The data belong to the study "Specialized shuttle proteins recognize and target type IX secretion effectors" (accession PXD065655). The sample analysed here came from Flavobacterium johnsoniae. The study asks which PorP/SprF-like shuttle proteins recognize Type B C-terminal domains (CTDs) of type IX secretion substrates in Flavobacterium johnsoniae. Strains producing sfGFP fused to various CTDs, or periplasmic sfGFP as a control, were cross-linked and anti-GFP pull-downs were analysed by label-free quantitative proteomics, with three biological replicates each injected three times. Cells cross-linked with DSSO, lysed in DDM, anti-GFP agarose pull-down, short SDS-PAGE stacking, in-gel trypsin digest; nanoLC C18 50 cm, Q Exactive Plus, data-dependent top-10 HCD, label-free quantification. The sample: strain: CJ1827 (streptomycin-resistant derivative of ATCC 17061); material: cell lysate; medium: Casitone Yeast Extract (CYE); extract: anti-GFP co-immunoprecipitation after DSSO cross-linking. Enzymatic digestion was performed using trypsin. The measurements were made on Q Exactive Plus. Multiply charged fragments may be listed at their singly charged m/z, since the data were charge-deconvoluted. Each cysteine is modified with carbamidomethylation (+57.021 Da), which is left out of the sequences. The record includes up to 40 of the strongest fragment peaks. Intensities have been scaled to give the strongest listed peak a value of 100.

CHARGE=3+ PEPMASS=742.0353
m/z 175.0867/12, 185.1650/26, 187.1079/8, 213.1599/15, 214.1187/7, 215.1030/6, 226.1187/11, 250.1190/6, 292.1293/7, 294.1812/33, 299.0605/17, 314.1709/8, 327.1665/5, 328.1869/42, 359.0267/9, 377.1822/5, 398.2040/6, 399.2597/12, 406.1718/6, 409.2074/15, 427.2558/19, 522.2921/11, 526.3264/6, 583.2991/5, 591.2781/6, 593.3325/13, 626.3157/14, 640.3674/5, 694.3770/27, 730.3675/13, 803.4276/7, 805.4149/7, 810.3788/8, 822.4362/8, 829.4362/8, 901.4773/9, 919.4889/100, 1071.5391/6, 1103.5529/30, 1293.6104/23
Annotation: 294.1812 = y2; 409.2074 = y3; 522.2921 = y4; 593.3325 = y5; 694.3770 = y6; 822.4362 = y7; 919.4889 = y8; 1293.6104 = y11; 213.1599 = b2; 328.1869 = b3; 427.2558 = b4; 526.3264 = b5; 640.3674 = b6; 803.4276 = b7; 805.4149 = y7-NH3; 901.4773 = y8-H2O; 185.1650 = a2; 399.2597 = a4; 187.1079 = int. DV-CO; 214.1187 = int. VN; 215.1030 = int. DV; 226.1187 = int. PQ; 292.1293 = int. YQ; 314.1709 = int. DVV; 327.1665 = int. PQT; 377.1822 = int. VNY; 398.2040 = int. PQTA; 406.1718 = int. NYQ; 626.3157 = int. PQTAID
Matches: {"VLDVVNYQGDW(ox)PQTAIDFK": "likely"}
Precursor neutral mass: 2223.084 Da